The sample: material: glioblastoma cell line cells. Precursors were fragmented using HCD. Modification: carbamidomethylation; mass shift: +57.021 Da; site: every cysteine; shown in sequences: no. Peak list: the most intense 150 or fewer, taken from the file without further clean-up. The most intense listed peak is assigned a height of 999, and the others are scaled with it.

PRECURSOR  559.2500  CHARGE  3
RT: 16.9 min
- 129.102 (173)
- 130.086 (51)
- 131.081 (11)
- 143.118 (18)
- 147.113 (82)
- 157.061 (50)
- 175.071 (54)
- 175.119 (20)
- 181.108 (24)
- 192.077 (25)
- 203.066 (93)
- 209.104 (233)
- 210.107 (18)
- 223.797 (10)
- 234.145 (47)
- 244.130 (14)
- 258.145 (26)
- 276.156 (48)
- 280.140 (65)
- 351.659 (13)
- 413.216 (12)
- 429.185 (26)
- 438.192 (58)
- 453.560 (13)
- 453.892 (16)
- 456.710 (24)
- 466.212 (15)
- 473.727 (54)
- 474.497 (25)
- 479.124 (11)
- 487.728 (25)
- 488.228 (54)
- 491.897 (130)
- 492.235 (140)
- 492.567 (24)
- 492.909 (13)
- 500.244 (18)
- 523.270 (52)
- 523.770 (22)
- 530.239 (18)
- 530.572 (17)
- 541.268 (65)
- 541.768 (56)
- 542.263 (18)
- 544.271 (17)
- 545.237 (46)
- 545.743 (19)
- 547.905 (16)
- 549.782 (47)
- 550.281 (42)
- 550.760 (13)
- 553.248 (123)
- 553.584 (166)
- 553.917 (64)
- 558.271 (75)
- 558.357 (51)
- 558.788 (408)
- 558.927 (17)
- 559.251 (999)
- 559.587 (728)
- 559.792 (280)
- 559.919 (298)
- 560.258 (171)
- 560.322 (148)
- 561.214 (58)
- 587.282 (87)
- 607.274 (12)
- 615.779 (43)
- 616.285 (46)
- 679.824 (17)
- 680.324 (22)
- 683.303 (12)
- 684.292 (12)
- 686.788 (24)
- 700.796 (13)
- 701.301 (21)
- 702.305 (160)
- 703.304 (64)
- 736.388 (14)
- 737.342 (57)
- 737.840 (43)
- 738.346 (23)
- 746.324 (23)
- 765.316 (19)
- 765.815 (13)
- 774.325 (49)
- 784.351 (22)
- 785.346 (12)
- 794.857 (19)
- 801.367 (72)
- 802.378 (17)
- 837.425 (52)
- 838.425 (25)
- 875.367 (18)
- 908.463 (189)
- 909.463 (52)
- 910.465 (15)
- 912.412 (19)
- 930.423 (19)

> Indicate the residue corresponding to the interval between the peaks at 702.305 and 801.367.
Subtraction gives 99.062, which matches the residue mass of valine (V) (99.068).

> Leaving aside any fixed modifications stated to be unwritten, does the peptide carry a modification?
No, there is none to report.

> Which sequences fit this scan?
1) SDDKDGKEVDSSHEK, fairly confident

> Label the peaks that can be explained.
m/z 559.251: p+++
m/z 559.587: p+++ iso1
m/z 559.919: p+++ iso2
m/z 129.102: y1-H2O
m/z 560.258: p+++ iso3
m/z 553.584: p-NH3+++
m/z 702.305: y6
m/z 492.235: y13+++ iso1
m/z 491.897: y13+++
m/z 553.248: p-H2O+++
m/z 203.066: b2
m/z 587.282: y5
m/z 147.113: y1
m/z 801.367: y7
m/z 553.917: p-NH3+++ iso1
m/z 703.304: y6 iso1
m/z 438.192: b8++
m/z 561.214: b5
m/z 737.342: y13++
m/z 175.071: a2
m/z 130.086: y1-NH3
m/z 276.156: y2
m/z 545.237: b10++
m/z 616.285: y11++ iso1
m/z 615.779: y11++
m/z 737.840: y13++ iso1
m/z 429.185: b8-H2O++
m/z 258.145: y2-H2O
m/z 487.728: b9++
m/z 456.710: y8-H2O++
m/z 492.567: y13+++ iso2
m/z 738.346: y13++ iso2
m/z 746.324: b7
m/z 784.351: y7-NH3
m/z 680.324: y12++ iso1
m/z 701.301: b13++ iso1
m/z 765.316: b14++
m/z 794.857: y14++
m/z 912.412: y8-H2O
m/z 930.423: y8
m/z 545.743: b10++ iso1
m/z 530.239: y14+++
m/z 500.244: y4
m/z 875.367: b8
m/z 679.824: y12++
m/z 530.572: y14+++ iso1
m/z 244.130: int DK
m/z 351.659: y6++
m/z 700.796: b13++
m/z 765.815: b14++ iso1
m/z 684.292: y6-H2O
m/z 413.216: y3
m/z 607.274: y11-NH3++